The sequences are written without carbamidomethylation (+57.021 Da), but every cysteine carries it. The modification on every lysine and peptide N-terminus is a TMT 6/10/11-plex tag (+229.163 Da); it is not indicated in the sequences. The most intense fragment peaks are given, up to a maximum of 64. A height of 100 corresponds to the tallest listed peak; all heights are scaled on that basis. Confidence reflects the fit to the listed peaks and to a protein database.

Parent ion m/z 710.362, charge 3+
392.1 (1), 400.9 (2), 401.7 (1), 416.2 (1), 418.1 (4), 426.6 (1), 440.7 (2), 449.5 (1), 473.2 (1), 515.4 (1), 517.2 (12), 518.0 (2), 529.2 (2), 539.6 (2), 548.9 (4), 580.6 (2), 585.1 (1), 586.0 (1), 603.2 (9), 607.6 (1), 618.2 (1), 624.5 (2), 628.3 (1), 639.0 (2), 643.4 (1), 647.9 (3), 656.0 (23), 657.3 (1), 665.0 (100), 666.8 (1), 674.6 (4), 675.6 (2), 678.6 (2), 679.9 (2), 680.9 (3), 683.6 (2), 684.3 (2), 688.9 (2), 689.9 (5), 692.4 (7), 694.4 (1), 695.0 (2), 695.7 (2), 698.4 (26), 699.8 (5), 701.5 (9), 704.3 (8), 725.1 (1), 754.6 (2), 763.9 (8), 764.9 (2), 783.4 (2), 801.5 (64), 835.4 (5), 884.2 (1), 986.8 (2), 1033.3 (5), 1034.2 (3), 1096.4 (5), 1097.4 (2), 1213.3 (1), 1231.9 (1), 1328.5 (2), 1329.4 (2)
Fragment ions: 835.4 y8; 418.1 y8(2+); 1033.3 y10 +PT; 517.2 y10(2+); 1328.5 y13 +PPT; 665.0 y13(2+); 763.9 y15(2+) +PT; 603.2 b5; 801.5 b7 +PT; 1096.4 b10 +PPT; 548.9 b10(2+); 647.9 b12(2+) +PT; 656.0 y13-H2O(2+); 704.3 p-H2O(3+); 1034.2 y10 M+1; 1097.4 b10 M+1; 1329.4 y13 M+1
Peptide: GGASTPTPPTPTPSSNSTSR 0.90
Mods: only the fixed ones; Theoretical neutral mass: 2128.0599 Da; Cleavages seen: 4 of 19; Order taken from the database: G1-T5, P6-T7, P8-T10, P11-T12, P13-R20

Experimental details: The study's record names Homo sapiens and Mus musculus. Conditions of this sample: material: hippocampus; tmt channels: Ubqln2 knockout and wild type littermates mixed; method: TMT10-plex SPS-MS3, Orbitrap Fusion; fraction: 9. The peptides come from proteins digested with trypsin. Acquired with CID fragmentation. Expect fragment mass errors of up to 0.5 m/z.